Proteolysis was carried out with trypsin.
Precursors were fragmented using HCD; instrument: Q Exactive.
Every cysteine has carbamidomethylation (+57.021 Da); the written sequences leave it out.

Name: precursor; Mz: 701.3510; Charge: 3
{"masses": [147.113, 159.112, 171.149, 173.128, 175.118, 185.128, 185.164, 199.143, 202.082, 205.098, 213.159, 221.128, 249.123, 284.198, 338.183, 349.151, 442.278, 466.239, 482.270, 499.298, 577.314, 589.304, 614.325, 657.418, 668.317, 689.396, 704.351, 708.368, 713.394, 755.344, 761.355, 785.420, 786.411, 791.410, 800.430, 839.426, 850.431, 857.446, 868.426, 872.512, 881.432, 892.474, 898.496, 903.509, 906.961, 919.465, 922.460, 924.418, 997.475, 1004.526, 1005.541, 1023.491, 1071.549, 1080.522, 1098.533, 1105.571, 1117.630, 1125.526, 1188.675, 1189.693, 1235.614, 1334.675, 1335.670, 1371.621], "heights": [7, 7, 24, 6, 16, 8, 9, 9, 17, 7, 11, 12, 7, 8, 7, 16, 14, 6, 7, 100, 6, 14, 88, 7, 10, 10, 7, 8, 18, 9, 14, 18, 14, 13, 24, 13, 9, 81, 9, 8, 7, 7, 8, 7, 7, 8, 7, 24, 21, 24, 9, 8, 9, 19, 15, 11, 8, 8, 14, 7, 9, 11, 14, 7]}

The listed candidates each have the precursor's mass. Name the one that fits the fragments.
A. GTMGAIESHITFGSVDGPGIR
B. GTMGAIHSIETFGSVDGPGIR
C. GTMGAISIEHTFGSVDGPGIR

Answer: B
Matched b and y ions by option: 12 for A, 15 for B and 12 for C.

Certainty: 0.99
Explained peaks: 175.118 (y1), 185.128 (internal-AI), 205.098 (internal-FG), 221.128 (internal-TF-CO), 249.123 (internal-TF), 338.183 (internal-IHS), 442.278 (y4), 482.270 (y5-NH3), 499.298 (y5), 614.325 (y6), 668.317 (b7), 713.394 (y7), 755.344 (b8), 800.430 (y8), 839.426 (y9-H2O), 850.431 (b9-H2O), 857.446 (y9), 868.426 (b9), 906.961 (y18^2+), 997.475 (b10), 1004.526 (y10), 1080.522 (b11-H2O), 1098.533 (b11), 1105.571 (y11), 1371.621 (b14-H2O)